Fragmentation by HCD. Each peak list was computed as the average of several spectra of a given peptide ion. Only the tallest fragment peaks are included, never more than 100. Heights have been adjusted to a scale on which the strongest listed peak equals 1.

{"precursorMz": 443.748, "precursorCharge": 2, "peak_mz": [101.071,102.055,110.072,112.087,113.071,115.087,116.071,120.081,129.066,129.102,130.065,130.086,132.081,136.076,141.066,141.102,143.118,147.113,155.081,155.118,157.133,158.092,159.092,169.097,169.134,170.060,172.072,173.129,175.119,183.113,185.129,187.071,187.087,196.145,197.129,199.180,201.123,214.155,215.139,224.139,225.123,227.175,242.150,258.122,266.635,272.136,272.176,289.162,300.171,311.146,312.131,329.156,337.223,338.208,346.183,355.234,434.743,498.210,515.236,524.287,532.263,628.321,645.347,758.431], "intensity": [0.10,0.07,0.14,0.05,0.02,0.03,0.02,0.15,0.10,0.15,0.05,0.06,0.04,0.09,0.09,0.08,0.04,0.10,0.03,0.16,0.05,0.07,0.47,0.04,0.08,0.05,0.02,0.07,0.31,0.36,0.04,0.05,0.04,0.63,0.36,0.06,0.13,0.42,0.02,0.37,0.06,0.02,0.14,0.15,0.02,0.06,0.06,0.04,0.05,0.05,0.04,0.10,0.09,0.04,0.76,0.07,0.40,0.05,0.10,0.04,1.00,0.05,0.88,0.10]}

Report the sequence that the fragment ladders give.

The neutral mass calculated from the precursor m/z 443.748 and charge 2+ is 885.481 Da.

From the C-terminus, the y series, with water plus one proton (19.018) as its origin:
y1 175.119: +156.101 = R
y2 289.162: +114.043 = N
y3 346.183: +57.021 = G
y4 532.263: +186.080 = W
y5 645.347: +113.084 = L/I
y6 758.431: +113.084 = L/I
Remainder from the last y ion to MH+: 128.06 = Q

b ions read from the N-terminal end; the starting point is a proton (1.007):
b2 242.150: +241.143 = a gap (could be L/I + Q, in either order)
b3 355.234: +113.084 = L/I

The matched peptide is QLLWGNR, calculated mass 885.482 Da. Telling L from I takes more than these masses.

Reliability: 99%
Peak labels: [(101.071, "a1"), (112.087, "immonium R-NH3"), (158.092, "y1-NH3"), (159.092, "immonium W"), (172.072, "int GN"), (175.119, "y1"), (199.180, "int LL-CO"), (214.155, "a2"), (224.139, "b2-H2O"), (225.123, "b2-NH3"), (227.175, "int LL"), (242.150, "b2"), (258.122, "y4-NH3^2+"), (266.635, "y4^2+"), (272.136, "y2-NH3"), (272.176, "int LW-CO"), (289.162, "y2"), (300.171, "int LW"), (329.156, "y3-NH3"), (337.223, "b3-H2O"), (338.208, "b3-NH3"), (346.183, "y3"), (355.234, "b3"), (434.743, "p-H2O^2+"), (515.236, "y4-NH3"), (524.287, "b4-NH3"), (532.263, "y4"), (628.321, "y5-NH3"), (645.347, "y5"), (758.431, "y6")]